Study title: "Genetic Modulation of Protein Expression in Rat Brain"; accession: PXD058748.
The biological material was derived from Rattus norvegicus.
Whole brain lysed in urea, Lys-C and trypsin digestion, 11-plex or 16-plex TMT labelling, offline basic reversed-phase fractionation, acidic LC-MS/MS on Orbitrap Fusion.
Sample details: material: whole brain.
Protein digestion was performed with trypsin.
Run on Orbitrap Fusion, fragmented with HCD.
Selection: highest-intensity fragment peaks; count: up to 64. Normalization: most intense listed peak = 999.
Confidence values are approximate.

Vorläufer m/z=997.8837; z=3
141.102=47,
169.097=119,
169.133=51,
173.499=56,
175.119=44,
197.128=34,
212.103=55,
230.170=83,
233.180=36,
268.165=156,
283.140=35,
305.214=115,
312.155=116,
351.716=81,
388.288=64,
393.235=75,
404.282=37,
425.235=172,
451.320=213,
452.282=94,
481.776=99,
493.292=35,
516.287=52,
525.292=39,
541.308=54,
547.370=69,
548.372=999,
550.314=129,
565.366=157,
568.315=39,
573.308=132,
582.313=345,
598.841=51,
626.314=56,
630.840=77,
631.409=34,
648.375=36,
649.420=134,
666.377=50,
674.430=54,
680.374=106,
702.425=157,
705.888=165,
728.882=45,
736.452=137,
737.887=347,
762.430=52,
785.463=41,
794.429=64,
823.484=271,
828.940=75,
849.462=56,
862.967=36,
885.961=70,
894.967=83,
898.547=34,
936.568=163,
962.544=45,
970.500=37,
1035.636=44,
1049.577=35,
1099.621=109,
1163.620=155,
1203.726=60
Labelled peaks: 451.320: y1 +K(+304.21) | 548.372: y2 +P | 649.420: y3 +T | 736.452: y4 +S | 823.484: y5 +S | 936.568: y6 +I | 1035.636: y7 +V | 1203.726: y9 +PA | 452.282: b1 +(+304.21)-F | 565.366: b2 +L | 702.425: b3 +H | 351.716: b3^2 | 849.462: b4 +M(+15.99) | 425.235: b4^2 | 962.544: b5 +L | 481.776: b5^2 | 1049.577: b6 +S | 525.292: b6^2 | 1163.620: b7 +N | 582.313: b7^2 | 630.840: b8^2 +P | 680.374: b9^2 +V | 737.887: b10^2 +D | 794.429: b11^2 +L | 894.967: b13^2 +SN | 631.409: y3-18 | 785.463: b4-64 | 898.547: b5-64 | 516.287: b6-18^2 | 1099.621: b7-64 | 573.308: b7-18^2 | 728.882: b10-18^2 | 828.940: b12-18^2 | 885.961: b13-18^2 | 970.500: b15-17^2 | 674.430: a3 | 141.102: int(PA-28) | 169.097: int(PA) | 169.133: int(PV-28) | 197.128: int(PV) | 212.103: int(NP) | 268.165: int(PAV) | 283.140: int(NPA) | 312.155: int(PVD) | 626.314: int(PVDLSN) | 305.214: tag ion
Call: (+304.21)-FLHM(+15.99)LSNPVDLSNPAVISSTPK(+304.21)
Confidence in the match: 99%
Molecular formula: C122[13C]14H221N29[15N]4O39S; Precursor mass error: -3.5 ppm; Protein match: Ral GTPase-activating protein subunit beta (Ralgapb, P86410); Residues: 286-307; Protein's organism: Rattus norvegicus; Neutral mass: 2990.629 Da; Residues the ladder does not order: S12-N13, P14-A15